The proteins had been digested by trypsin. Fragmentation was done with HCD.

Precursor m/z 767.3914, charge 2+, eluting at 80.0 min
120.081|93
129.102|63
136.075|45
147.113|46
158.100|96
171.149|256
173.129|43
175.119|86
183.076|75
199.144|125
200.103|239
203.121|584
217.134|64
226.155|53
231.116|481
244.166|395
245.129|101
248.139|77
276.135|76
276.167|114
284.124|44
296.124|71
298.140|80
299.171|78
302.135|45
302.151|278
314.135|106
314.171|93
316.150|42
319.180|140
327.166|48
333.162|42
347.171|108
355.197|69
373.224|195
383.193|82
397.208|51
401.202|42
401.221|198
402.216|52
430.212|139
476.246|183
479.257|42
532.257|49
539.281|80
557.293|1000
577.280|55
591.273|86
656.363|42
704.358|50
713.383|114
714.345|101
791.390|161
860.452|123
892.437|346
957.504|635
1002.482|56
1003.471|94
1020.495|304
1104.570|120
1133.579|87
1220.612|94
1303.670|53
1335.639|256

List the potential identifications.
MVAQFPFGVPSEPK (confident)

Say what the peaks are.
* 120.081 = imm F
* 129.102 = y1-H2O
* 147.113 = y1
* 200.103 = int AQ
* 203.121 = a2
* 217.134 = int FP-CO
* 226.155 = y2-H2O
* 231.116 = b2
* 244.166 = y2
* 245.129 = int FP
* 248.139 = int QF-CO
* 276.135 = int QF
* 296.124 = int PSE-H2O
* 299.171 = int VAQ
* 302.151 = b3
* 314.135 = int PSE
* 347.171 = int AQF
* 355.197 = y3-H2O
* 401.221 = int PFGV
* 402.216 = a4
* 430.212 = b4
* 479.257 = y9^2+
* 539.281 = y5-H2O
* 557.293 = y5
* 577.280 = b5
* 656.363 = y6
* 713.383 = y7
* 860.452 = y8
* 957.504 = y9
* 1104.570 = y10
* 1303.670 = y12

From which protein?
Titin (TTN, Q8WZ42), residues 20010 to 20023.